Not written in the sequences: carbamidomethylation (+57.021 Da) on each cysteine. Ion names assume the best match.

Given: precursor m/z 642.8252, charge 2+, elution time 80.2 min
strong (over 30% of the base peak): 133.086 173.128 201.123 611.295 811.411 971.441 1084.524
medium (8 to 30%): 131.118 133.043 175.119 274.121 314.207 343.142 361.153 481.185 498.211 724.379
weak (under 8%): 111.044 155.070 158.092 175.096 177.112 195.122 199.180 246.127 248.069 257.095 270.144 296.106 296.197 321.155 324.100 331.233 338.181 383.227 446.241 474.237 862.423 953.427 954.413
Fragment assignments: 175.119 = y1, 338.181 = y2, 498.211 = y3, 611.295 = y4, 724.379 = y5, 811.411 = y6, 971.441 = y7, 1084.524 = y8, 201.123 = b2, 314.207 = b3, 474.237 = b4, 158.092 = y1-NH3, 321.155 = y2-NH3, 481.185 = y3-NH3, 953.427 = y7-H2O, 954.413 = y7-NH3, 296.197 = b3-H2O, 173.128 = a2, 446.241 = a4, 246.127 = LC-CO internal, 248.069 = CS internal, 274.121 = LC internal, 296.106 = CY-CO internal, 324.100 = CY internal, 343.142 = LCS-H2O internal, 361.153 = LCS internal, 133.043 = imm. C(cam)
Proposed peptides:
  SLLCSLICYR [firm, 99%]
Precursor mass error: -0.6 ppm | Neutral mass: 1283.636 Da | Order taken from the database: S1-L2

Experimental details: The sample was taken from Homo sapiens. Sample details: clinical group: histologically normal; time: adult; material: ovary; extract: SDS-PAGE gel protein fractionation; method: gel fractionation, LTQ Orbitrap Elite; fraction: 08. The protein sample was treated with trypsin for digestion. Ion dissociation was performed by HCD.